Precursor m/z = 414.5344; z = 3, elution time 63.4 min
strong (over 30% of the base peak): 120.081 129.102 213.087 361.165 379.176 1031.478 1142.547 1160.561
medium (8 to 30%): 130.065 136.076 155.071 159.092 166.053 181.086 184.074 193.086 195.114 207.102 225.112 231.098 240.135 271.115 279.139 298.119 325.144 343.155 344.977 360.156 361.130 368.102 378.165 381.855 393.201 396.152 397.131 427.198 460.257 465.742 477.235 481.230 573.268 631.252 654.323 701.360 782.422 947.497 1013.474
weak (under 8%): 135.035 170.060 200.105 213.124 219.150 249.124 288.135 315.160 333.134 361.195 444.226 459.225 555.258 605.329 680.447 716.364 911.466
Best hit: KEWEKVFEM(ox) (prob. 99%)
Mods: oxidation on M9
Molecular formula: C57H84N12O17S
Monoisotopic mass: 1240.5798 Da
Precursor mass error: +1.3 ppm
Organism: Homo sapiens
Order taken from the database: K1-W3, V6-F7
Peak annotations:
120.081: imm F
159.092: imm W
166.053: y1
231.098: y2-CH4SO
240.135: b2-H2O
378.165: y3-CH4SO
393.201: precursor-CH4SO+++
427.198: b3-NH3
444.226: b3
465.742: b7-NH3++
477.235: y4-CH4SO
555.258: b4-H2O
573.268: b4
605.329: y5-CH4SO
701.360: b5
782.422: b6-H2O
947.497: b7

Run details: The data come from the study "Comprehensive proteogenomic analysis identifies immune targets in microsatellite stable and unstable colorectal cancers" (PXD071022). The origin of the sample is Homo sapiens. Sample conditions: material: primary tumor tissue (sigmoid colon); clinical group: colon adenocarcinoma; extract: HLA class I peptides (W6/32 immunoprecipitation). The peptides were measured without protease digestion. MS used: Orbitrap Ascend.